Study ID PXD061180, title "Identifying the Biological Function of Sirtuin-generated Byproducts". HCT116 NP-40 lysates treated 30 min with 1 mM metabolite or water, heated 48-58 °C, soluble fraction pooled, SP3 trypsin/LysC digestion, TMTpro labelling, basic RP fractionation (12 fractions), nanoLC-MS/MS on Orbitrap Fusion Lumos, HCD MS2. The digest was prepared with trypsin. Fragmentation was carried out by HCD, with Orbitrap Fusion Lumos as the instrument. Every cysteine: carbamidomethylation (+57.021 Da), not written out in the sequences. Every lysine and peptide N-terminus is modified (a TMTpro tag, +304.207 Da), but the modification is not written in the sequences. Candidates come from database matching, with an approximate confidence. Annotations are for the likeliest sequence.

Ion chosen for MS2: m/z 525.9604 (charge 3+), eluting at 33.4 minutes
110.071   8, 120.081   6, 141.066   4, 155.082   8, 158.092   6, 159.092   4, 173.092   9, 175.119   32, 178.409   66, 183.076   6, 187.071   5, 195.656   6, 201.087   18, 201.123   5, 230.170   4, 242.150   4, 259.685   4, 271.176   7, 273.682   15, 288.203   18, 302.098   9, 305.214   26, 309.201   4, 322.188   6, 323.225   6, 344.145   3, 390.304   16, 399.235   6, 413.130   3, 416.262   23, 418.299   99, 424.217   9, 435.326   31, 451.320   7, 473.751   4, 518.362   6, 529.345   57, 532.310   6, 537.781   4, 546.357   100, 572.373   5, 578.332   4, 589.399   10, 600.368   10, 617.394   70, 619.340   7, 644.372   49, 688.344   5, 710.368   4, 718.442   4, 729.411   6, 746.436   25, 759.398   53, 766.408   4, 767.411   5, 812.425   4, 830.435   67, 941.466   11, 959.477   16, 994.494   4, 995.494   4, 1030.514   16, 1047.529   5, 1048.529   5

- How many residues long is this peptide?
  Number of residues: 11.

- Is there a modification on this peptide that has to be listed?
  No, nothing to report.

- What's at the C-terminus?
  Arginine (R)

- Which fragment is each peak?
  b2 546.36
b1 418.30
b3 617.39
y7 830.44
y4 529.35
y6 759.40
y5 644.37
y1 175.12
tag ion 305.21
b4 746.44
y3 416.26
internal AE 201.09
y2 288.20
a1 390.30
y8 959.48
y9 1030.51
y8-H2O 941.47
b3-NH3 600.37
a3 589.40
internal ADD 302.10
internal AE-CO 173.09
y2-NH3 271.18
internal AE-H2O 183.08
a2 518.36
y3-NH3 399.24
y1-NH3 158.09
b4-NH3 729.41
b7+i 1048.53
b7 1047.53
internal AD 187.07
internal LQ 242.15
y7-H2O 812.43
a4 718.44
internal DDL 344.15

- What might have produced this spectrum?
  LQAEADDLQIR (99%)

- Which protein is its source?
  Golgin subfamily A member 3 (GOLGA3, Q08378), residues 1233 to 1243.

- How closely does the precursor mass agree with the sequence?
  The calculated value is m/z 525.9602, and the resulting error is +0.3 ppm.